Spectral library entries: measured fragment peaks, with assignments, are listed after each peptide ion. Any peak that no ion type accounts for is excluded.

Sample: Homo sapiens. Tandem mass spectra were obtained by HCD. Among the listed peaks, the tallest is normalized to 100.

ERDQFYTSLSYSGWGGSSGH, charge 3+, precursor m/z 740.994
110.0719(8) = imm. H
120.0813(11) = imm. F
136.0761(96) = imm. Y
156.0773(34) = y1
159.0921(29) = imm. W
173.1289(9) = internal SL-CO
201.1239(7) = internal SL
213.0989(20) = y2
223.1084(19) = internal SY-CO
251.1032(12) = internal SY
300.1309(19) = y3
387.1641(14) = y4
401.1768(5) = b3
426.1750(5) = y5-H2O
444.1852(32) = y5
461.7069(6) = b7-H2O++
470.7144(5) = b7++
483.1954(8) = y6-H2O
501.2065(100) = y6
505.2241(18) = b8-H2O++
529.2397(7) = b4
532.2148(6) = y11-H2O++
561.7677(5) = b9-H2O++
605.2852(8) = b10-H2O++
614.2872(7) = b10++
648.3151(8) = a5
676.3065(34) = b5
687.2866(37) = y7
726.2938(5) = y8-H2O
744.3076(76) = y8
811.3780(8) = a6
813.3287(10) = y9-H2O
831.3406(81) = y9
839.3705(32) = b6
922.4085(11) = b7-H2O
940.4178(22) = b7
976.3919(5) = y10-H2O
994.4042(30) = y10
999.4553(5) = a8
1009.4420(34) = b8-H2O
1027.4517(34) = b8
1063.4341(7) = y11-H2O
1081.4377(44) = y11
1112.5369(11) = a9
1140.5343(23) = b9
1194.5226(5) = y12
1199.5651(5) = a10
1209.5579(31) = b10-H2O
1227.5658(19) = b10
1390.6394(5) = b11
1534.6813(9) = b13
1535.6903(10) = b13 isotope
Estimated probability: 99%

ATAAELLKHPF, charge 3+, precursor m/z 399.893
110.0720(16) = imm. H
115.0872(18) = internal AA-CO
120.0814(21) = imm. F
143.0821(27) = internal AA
145.0977(66) = a2
155.0820(20) = b2-H2O
173.0927(56) = b2
183.0768(7) = internal AE-H2O
201.0878(17) = internal AE
226.1197(7) = b3-H2O
242.1875(8) = internal LK
244.1301(9) = b3
245.1302(8) = y2-H2O
254.1144(5) = internal AAE-H2O
263.1398(100) = y2
266.1622(10) = internal KH
272.1248(19) = internal AAE
314.1714(12) = internal AEL
373.1715(5) = internal TAAE
377.7343(6) = y6++
379.2464(11) = internal LKH
382.1883(15) = y3-H2O
385.2100(10) = internal AAEL
433.2526(11) = y7-H2O++
442.2579(5) = y7++
477.7751(25) = y8++
513.2941(27) = y9++
528.2944(14) = y4
563.8170(9) = y10++
641.3766(18) = y5
754.4607(18) = y6
883.5090(12) = y7
954.5463(9) = y8
Estimated probability: 99%

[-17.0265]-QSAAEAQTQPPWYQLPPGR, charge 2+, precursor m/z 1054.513
155.0815(2) = internal PG
159.0915(2) = imm. W
183.0765(2) = internal AE-H2O
200.1028(1) = internal AQ
201.0868(9) = internal AE
252.0963(2) = b3-H2O
270.1080(4) = b3
272.1248(14) = internal AAE
313.1499(4) = a4
323.1333(2) = b4-H2O
329.1458(2) = internal EAQ
329.1929(7) = y3
341.1436(17) = b4
408.2362(4) = y4-H2O
409.2189(4) = y4-NH3
426.2452(100) = y4
470.1889(15) = b5
539.3299(9) = y5
541.2260(8) = b6
605.8264(4) = y10++
752.3176(3) = b8-H2O
770.3315(4) = b8
785.3946(3) = internal PPWYQL
830.4540(4) = y7
1210.6340(40) = y10
Estimated probability: 99%